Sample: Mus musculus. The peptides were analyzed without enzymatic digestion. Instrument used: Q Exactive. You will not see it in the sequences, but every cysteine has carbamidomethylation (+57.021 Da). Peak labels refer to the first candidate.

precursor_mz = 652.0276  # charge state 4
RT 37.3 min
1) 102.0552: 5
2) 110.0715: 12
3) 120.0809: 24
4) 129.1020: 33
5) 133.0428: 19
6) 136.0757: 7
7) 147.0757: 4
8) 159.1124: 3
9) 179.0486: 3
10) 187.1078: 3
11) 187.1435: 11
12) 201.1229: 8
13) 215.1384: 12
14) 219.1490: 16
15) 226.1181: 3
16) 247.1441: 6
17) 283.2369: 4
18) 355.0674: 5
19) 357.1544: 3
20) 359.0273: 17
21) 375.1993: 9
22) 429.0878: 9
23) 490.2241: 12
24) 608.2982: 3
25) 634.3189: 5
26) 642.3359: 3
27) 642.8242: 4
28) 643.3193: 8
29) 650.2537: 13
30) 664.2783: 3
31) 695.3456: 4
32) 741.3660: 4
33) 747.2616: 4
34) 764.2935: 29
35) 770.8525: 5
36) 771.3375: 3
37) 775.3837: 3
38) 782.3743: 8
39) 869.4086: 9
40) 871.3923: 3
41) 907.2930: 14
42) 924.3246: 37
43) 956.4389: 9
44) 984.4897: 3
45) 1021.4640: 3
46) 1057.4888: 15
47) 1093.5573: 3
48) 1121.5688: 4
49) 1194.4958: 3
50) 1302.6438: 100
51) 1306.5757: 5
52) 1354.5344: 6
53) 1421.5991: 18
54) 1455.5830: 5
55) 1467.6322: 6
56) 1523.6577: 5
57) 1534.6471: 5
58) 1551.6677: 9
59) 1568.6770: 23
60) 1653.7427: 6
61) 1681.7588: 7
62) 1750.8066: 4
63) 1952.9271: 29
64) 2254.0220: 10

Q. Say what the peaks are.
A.
m/z 102.0552: E immonium
m/z 120.0809: F immonium
m/z 133.0428: C(cam) immonium
m/z 187.1435: a2+
m/z 215.1384: b2+
m/z 357.1544: b3-H2O+
m/z 375.1993: y3+
m/z 490.2241: y4+
m/z 643.3193: b6-H2O+
m/z 650.2537: y5+
m/z 747.2616: y6-NH3+
m/z 764.2935: y6+
m/z 907.2930: y7-NH3+
m/z 924.3246: y7+
m/z 1306.5757: b11+
m/z 1421.5991: b12+
m/z 1568.6770: b13+
m/z 1681.7588: b14+

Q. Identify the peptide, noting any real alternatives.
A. ITCSAKNNKCEDFICNCDREA (near certain, 99%)